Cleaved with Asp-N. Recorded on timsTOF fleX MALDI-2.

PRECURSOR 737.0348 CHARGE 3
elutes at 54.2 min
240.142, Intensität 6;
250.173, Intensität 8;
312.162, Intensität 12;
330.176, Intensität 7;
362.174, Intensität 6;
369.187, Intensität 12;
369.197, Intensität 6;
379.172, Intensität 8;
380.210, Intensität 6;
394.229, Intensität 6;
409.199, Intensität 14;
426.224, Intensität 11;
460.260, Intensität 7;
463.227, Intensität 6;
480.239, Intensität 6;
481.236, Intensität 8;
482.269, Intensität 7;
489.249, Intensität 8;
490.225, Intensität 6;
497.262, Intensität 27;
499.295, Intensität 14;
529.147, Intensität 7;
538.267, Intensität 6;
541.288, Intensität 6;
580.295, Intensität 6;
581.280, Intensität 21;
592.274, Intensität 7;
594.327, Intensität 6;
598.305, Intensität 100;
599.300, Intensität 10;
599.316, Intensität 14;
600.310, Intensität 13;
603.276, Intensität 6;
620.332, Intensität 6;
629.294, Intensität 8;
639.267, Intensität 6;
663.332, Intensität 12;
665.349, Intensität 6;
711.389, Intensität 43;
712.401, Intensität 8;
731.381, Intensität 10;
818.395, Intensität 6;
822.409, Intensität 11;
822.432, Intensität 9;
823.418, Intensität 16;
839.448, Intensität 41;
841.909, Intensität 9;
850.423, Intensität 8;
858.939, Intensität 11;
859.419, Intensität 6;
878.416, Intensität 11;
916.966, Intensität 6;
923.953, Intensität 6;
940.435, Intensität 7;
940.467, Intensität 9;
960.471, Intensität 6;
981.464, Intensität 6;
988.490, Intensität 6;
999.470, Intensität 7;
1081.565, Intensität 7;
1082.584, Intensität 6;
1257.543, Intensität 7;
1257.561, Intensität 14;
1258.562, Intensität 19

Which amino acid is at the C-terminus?
That is glycine (G).

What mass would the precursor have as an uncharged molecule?
The calculation (m/z − 1.00728) × 3 returns 2208.083 Da.

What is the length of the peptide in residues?
It contains 19 residues.

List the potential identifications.
ESLYQSKYEELQITAGRHG
Chance of being right: 0.99
Next best: none

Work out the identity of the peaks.
y3	369.197
y4-NH3	409.199
y4	426.224
y5-NH3	480.239
y5	497.262
y10++	541.288
y6-H2O	580.295
y6-NH3	581.280
y6	598.305
b5-H2O	603.276
b10++	629.294
y7	711.389
b7-H2O	818.395
y8-NH3	822.432
y8	839.448
y15-NH3++	850.423
y15++	858.939
y16++	940.467
b8-H2O	981.464
y17-NH3++	988.490
b8	999.470
y10	1081.565
b10	1257.561
b10 isotope	1258.562

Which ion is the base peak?
The peak at m/z 598.305 comes from y6, that is, the last 6 residues (TAGRHG), charge 1+.

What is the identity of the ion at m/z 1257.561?
Ion b10 is the peak at m/z 1257.561: the first 10 residues (ESLYQSKYEE), charge 1+.

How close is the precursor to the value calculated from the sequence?
m/z (calc) = 737.0343; error = +0.7 ppm.